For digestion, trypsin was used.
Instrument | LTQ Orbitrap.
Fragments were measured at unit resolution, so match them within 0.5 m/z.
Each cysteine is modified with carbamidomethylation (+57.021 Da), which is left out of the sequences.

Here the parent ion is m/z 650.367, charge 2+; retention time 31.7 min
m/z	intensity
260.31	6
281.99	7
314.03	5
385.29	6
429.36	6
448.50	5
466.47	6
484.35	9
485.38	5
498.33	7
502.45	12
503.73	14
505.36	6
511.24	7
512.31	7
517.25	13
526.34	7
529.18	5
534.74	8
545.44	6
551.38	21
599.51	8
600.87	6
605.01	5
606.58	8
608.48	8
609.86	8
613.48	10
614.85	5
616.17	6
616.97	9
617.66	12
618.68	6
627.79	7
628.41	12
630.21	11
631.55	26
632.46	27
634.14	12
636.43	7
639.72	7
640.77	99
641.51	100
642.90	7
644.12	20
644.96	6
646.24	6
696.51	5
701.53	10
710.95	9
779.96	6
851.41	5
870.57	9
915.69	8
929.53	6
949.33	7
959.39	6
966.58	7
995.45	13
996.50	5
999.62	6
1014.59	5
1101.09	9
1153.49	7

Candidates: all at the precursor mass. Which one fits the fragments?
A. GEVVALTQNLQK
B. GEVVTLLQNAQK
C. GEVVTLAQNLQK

C fits best.

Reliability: high
Interpreted peaks: b4 385.29; y4-H2O 484.35; y4 502.45; b6 599.51; precursor-H2O++ 641.51; y6 701.53; y8 915.69; y9 1014.59